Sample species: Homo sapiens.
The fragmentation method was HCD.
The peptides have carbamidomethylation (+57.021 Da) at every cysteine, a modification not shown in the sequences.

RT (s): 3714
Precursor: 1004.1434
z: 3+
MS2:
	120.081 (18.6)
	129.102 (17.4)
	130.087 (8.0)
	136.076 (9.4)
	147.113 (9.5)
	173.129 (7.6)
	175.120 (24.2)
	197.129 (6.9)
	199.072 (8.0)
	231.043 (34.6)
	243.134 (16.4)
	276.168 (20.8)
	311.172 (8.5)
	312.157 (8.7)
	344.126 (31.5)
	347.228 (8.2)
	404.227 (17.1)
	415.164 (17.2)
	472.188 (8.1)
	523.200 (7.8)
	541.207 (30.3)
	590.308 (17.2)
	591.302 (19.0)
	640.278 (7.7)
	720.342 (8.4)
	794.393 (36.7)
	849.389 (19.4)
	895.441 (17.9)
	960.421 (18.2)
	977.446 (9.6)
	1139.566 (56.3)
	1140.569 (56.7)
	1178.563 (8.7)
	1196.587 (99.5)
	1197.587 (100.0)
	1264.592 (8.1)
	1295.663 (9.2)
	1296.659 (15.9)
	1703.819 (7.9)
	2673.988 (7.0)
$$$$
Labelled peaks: 120.081 immonium F, 175.120 y1+, 276.168 y2+, 404.227 y3+, 590.308 y4+, 720.342 y5-NH3+, 794.393 y6+, 895.441 y7+, 1139.566 y9+, 1140.569 y9+ isotope, 1196.587 y10+, 1197.587 y10+ isotope, 1295.663 y11+
Plausible peptides:
  [Carbamyl]-TGDNGPWAQKCELAGSVGPFTGFWQTR - highly likely, 90%
PTMs: carbamylation on the N-terminus; Calculated monoisotopic mass: 3009.3828 Da; Bond coverage: 9 of 26; Protein match: Arylsulfatase G (ARSG, Q96EG1); Residues: 300-326; Observed mass: 3009.408 Da; Order taken from the database: T1-S16, P19-F20, G22-F23